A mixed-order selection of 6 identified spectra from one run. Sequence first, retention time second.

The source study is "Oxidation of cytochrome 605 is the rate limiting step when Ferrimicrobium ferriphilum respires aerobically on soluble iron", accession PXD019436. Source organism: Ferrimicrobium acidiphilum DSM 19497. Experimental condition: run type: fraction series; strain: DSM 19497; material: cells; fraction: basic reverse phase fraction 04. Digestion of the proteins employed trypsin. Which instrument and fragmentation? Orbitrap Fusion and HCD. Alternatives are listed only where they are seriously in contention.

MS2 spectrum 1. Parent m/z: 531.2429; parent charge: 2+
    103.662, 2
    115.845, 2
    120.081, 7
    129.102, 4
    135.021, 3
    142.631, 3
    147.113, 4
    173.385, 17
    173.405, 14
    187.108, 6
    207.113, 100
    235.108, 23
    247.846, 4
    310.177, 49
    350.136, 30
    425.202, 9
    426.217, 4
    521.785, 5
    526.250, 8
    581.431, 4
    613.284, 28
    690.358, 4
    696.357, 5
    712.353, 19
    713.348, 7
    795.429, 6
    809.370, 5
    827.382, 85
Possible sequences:
* SFN(deam)VSTN(deam)YK [confident, 99%]
Assigned peaks: [(120.081, "imm F"), (129.102, "y1-H2O"), (147.113, "y1"), (187.108, "internal-VS"), (207.113, "a2"), (235.108, "b2"), (310.177, "y2"), (350.136, "b3"), (425.202, "y3"), (526.250, "y4"), (613.284, "y5"), (712.353, "y6"), (809.370, "y7-H2O"), (827.382, "y7")]
RT: 26.0 min

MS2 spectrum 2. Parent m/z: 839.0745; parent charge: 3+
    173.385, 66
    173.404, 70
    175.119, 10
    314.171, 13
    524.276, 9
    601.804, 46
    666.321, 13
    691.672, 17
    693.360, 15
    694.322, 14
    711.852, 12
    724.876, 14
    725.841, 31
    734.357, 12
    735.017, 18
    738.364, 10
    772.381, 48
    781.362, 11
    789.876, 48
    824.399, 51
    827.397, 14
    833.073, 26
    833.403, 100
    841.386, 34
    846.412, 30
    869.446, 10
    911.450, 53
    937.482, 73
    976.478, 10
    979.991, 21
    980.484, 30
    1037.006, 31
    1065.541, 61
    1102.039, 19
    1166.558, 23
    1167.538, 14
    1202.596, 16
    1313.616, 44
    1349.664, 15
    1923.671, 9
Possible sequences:
* AELENHFPEVFHQLMEIFER [confident, 99%]
Assigned peaks: [(175.119, "y1"), (314.171, "b3"), (524.276, "y8-H2O++"), (601.804, "y9++"), (666.321, "y10-H2O++"), (693.360, "y5"), (694.322, "b6"), (724.876, "y11++"), (725.841, "b12++"), (772.381, "y18+++"), (781.362, "b13-NH3++"), (789.876, "b13++"), (824.399, "y6"), (833.073, "precursor-H2O+++"), (833.403, "precursor-NH3+++"), (841.386, "b7"), (846.412, "b14++"), (911.450, "y14++"), (937.482, "y7"), (979.991, "y15++"), (980.484, "y15++ isotope"), (1037.006, "y16++"), (1065.541, "y8"), (1166.558, "b10"), (1202.596, "y9"), (1313.616, "b11"), (1349.664, "y10")]
RT: 50.6 min

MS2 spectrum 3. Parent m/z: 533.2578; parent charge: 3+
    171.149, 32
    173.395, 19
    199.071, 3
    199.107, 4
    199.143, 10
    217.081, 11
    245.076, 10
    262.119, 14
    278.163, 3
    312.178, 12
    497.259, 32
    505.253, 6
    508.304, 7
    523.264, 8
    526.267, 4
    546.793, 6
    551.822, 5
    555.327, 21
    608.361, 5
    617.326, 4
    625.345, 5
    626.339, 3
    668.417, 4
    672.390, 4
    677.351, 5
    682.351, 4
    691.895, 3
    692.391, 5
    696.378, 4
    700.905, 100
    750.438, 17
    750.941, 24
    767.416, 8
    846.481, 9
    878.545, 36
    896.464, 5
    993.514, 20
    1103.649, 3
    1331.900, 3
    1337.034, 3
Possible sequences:
* DEFNVPEAAVVDHR [confident, 99%]
Assigned peaks: [(217.081, "a2"), (245.076, "b2"), (312.178, "y2"), (497.259, "y9++"), (526.267, "y4"), (546.793, "y10++"), (625.345, "y5"), (677.351, "y12++"), (696.378, "y6"), (767.416, "y7"), (896.464, "y8"), (993.514, "y9")]
RT: 31.0 min

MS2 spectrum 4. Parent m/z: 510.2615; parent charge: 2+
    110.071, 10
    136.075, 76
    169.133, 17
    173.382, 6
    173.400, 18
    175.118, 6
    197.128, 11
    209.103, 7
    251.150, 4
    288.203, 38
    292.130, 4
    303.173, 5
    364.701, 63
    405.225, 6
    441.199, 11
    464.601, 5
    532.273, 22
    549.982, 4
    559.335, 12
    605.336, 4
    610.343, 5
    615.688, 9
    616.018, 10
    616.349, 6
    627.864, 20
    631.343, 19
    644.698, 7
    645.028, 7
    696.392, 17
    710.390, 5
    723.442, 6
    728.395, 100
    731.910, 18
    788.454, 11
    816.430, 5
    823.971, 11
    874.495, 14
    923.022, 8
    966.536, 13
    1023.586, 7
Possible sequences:
* AGYPVEDLR [confident, 99%]
Assigned peaks: [(136.075, "imm Y"), (169.133, "internal-PV-CO"), (175.118, "y1"), (197.128, "internal-PV"), (288.203, "y2"), (292.130, "b3"), (364.701, "y6++"), (441.199, "internal-PVED"), (532.273, "y4"), (631.343, "y5"), (710.390, "y6-H2O"), (728.395, "y6")]
RT: 27.6 min

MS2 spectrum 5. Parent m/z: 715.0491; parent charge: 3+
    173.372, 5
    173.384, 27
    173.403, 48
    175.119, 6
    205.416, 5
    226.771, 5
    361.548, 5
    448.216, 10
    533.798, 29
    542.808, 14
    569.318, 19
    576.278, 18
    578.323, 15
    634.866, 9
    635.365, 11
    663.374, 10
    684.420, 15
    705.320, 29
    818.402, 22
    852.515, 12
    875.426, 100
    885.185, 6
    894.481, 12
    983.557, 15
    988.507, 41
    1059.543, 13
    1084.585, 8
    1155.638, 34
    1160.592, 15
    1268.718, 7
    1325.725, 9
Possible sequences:
* ILRPGFPAMTALGLEQSADR [confident, 99%]
Assigned peaks: [(175.119, "y1"), (448.216, "y4"), (533.798, "b10-H2O++"), (542.808, "b10++"), (569.318, "b11-H2O++"), (576.278, "y5"), (578.323, "b11++"), (634.866, "b12++"), (635.365, "b12++ isotope"), (663.374, "b13++"), (684.420, "b6"), (705.320, "y6"), (818.402, "y7"), (852.515, "b8"), (875.426, "y8"), (983.557, "b9"), (988.507, "y9"), (1059.543, "y10"), (1084.585, "b10"), (1155.638, "b11"), (1160.592, "y11"), (1268.718, "b12"), (1325.725, "b13")]
RT: 38.6 min

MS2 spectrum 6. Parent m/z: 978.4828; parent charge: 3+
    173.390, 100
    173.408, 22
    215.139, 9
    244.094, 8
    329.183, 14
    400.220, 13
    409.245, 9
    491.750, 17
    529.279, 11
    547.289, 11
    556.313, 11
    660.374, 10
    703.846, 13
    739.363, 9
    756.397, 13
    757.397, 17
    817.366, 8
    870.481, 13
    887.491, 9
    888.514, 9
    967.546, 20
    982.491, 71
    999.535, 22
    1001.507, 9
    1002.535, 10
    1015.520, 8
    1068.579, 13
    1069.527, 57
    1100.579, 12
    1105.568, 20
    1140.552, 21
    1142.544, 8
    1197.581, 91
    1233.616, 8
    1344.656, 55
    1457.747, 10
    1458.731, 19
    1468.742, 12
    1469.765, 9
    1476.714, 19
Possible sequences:
* TLNAFLGGLW(diox)QDGALFGASPEEAFYVK [probable, 90%]
Assigned peaks: [(215.139, "b2"), (244.094, "internal-QD"), (329.183, "b3"), (400.220, "b4"), (409.245, "y3"), (491.750, "y8++"), (529.279, "b5-H2O"), (547.289, "b5"), (556.313, "y4"), (660.374, "b6"), (739.363, "y6-NH3"), (756.397, "y6"), (757.397, "b8-NH3"), (870.481, "b9-NH3"), (887.491, "b9"), (982.491, "y8"), (1069.527, "y9"), (1105.568, "b10"), (1140.552, "y10"), (1197.581, "y11"), (1233.616, "b11"), (1344.656, "y12"), (1457.747, "y13"), (1476.714, "b14")]
RT: 51.7 min